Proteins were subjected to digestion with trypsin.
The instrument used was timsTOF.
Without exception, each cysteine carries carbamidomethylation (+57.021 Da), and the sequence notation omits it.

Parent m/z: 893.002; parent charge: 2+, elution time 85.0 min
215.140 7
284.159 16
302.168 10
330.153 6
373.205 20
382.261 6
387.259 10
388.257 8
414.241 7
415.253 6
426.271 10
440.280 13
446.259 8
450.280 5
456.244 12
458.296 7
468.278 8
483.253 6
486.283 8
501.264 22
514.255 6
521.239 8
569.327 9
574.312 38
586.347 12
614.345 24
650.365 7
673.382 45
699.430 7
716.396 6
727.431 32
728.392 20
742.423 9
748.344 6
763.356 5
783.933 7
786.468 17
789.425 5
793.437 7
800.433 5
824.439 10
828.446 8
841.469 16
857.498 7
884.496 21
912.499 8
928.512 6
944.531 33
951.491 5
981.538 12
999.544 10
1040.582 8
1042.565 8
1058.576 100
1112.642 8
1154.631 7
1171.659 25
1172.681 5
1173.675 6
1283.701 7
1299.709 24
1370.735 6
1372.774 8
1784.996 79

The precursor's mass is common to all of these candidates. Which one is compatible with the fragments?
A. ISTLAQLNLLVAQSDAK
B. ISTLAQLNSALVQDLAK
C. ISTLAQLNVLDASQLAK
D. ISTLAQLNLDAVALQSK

Option B. Matched fragment ions of the b and y series: 13 for A, 21 for B, 13 for C and 13 for D.

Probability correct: 99%
Fragment ions: y10 (1058.576) | precursor (1784.996) | y6 (673.382) | y5 (574.312) | y9 (944.531) | b7 (727.431) | y11 (1171.659) | y12 (1299.709) | b6 (614.345) | precursor-NH3^2 (884.496) | int STLA (373.205) | y7 (786.468) | b8 (841.469) | b3-H2O (284.159) | b10-H2O (981.538) | int LVQD (456.244) | y11^2 (586.347) | b3 (302.168) | b8-NH3 (824.439) | a4 (387.259) | b10 (999.544) | int LAQL (426.271) | y14^2 (742.423) | b11 (1112.642) | b5-H2O (468.278) | b5 (486.283) | y10-H2O (1040.582) | y4 (446.259) | y15-H2O^2 (783.933) | y12^2 (650.365) | a7 (699.430) | a5 (458.296) | y11-NH3 (1154.631) | y8 (857.498) | int TL (215.140) | b4 (415.253) | y13 (1370.735) | b9 (928.512)